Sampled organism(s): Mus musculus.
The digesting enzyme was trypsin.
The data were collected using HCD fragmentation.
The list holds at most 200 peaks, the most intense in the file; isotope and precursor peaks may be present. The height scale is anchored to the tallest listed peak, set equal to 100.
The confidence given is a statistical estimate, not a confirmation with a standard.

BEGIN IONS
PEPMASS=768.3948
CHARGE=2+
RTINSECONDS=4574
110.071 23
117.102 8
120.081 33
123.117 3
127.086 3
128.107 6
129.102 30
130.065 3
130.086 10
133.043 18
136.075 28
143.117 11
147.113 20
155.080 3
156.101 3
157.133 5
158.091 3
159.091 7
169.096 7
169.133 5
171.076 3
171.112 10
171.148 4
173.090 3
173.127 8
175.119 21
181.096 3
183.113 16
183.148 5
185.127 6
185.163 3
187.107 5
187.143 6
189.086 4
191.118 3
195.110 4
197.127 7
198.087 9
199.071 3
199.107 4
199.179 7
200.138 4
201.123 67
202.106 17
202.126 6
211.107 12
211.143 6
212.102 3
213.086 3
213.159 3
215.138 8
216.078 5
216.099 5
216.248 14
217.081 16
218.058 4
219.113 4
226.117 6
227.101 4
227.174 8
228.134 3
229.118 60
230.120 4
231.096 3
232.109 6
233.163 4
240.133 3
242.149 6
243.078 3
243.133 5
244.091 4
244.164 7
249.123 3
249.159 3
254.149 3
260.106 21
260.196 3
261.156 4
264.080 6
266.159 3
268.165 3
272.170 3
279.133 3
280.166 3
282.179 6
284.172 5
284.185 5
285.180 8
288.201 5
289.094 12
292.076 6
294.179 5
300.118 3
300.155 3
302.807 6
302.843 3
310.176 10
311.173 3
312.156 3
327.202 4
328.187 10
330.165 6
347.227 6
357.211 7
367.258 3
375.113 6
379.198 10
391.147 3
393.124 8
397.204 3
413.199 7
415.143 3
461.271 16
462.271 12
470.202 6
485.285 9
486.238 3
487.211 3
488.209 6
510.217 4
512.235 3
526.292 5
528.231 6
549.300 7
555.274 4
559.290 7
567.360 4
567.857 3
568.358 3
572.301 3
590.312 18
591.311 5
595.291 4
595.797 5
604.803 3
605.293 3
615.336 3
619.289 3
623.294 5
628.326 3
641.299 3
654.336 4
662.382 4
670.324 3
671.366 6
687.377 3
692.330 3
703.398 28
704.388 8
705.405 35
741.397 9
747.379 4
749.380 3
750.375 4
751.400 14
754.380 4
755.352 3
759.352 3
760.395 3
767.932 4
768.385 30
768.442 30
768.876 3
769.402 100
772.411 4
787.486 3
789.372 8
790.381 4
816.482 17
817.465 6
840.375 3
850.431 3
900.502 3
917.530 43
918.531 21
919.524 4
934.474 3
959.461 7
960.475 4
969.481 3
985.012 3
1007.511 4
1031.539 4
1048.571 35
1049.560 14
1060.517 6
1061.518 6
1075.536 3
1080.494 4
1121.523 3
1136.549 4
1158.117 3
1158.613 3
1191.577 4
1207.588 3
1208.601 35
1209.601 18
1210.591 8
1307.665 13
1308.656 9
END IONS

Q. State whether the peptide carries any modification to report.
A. Yes, the peptide is modified: carbamidomethylation on C4.

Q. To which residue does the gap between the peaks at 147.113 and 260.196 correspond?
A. The gap amounts to 113.083; the matching residue is leucine or isoleucine (L/I) at residue mass 113.084.

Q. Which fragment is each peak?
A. [(147.113, "y1 +K"), (260.196, "y2 +I"), (347.227, "y3 +S"), (461.271, "y4 +N"), (590.312, "y5 +E"), (703.398, "y6 +L"), (816.482, "y7 +L"), (917.530, "y8 +T"), (1048.571, "y9 +M"), (1208.601, "y10 +C(+57.02)"), (604.803, "y10^2"), (1307.665, "y11 +V"), (654.336, "y11^2"), (229.118, "b2 +EV"), (328.187, "b3 +V"), (129.102, "y1-H2O"), (130.086, "y1-NH3"), (572.301, "y5-H2O"), (900.502, "y8-NH3"), (1031.539, "y9-NH3"), (1191.577, "y10-NH3"), (595.797, "y10-H2O^2"), (211.107, "b2-H2O"), (310.176, "b3-H2O"), (470.202, "b4-H2O"), (201.123, "a2"), (375.113, "C(+57.02)MT-H2O internal"), (391.147, "VC(+57.02)M internal"), (393.124, "C(+57.02)MT internal"), (133.043, "imm(C(cam))"), (202.126, "a2 13C"), (230.120, "b2 13C"), (591.311, "y5 13C"), (918.531, "y8 13C"), (1209.601, "y10 13C")]

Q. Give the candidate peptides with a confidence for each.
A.
1) EVVC(+57.02)MTLLENSIK | 99%

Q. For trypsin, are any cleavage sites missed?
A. No missed cleavages.

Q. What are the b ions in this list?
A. b2 and b3.

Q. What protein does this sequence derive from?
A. Endonuclease/exonuclease/phosphatase family domain-containing protein 1 (Eepd1, Q3TGW2), residues 283 to 295.

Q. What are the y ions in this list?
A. y1, y2, y3, y4, y5, y6, y7, y8, y9, y10 and y11.